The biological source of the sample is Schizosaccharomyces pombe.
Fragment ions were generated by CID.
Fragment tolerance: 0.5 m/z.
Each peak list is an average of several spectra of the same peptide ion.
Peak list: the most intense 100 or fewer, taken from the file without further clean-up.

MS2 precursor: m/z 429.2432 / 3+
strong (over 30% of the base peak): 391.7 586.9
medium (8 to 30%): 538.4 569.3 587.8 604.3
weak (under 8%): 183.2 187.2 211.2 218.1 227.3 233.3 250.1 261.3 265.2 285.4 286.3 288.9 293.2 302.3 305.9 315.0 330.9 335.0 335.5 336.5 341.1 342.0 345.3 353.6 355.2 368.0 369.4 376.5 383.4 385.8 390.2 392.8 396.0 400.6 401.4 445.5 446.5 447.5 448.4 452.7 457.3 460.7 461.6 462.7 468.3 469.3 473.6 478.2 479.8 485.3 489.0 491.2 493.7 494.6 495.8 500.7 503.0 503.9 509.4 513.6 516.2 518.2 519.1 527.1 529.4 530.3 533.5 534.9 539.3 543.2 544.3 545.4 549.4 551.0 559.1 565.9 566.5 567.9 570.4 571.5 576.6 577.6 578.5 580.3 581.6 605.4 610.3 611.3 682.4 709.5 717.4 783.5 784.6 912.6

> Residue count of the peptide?
Number of residues: 11.

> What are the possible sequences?
IPYETITLHAK, 0.99

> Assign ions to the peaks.
355.2: y3+ | 468.3: y4+ | 569.3: y5+ | 285.4: y5++ | 783.5: y7+ | 538.4: y9++ | 586.9: y10++ | 391.7: y10+++ | 604.3: b5+ | 529.4: y9-H2O++ | 469.3: y4+ 13C | 605.4: b5+ 13C | 784.6: y7+ 13C

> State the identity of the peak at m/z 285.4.
That's y5++ at m/z 285.4, in other words the last 5 residues (TLHAK), charge 2+.

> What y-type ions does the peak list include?
y3, y4, y5, y7, y9 and y10.

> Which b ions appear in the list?
b5.

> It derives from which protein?
Splicing factor saf5 (saf5, O13777), residues 75 to 85.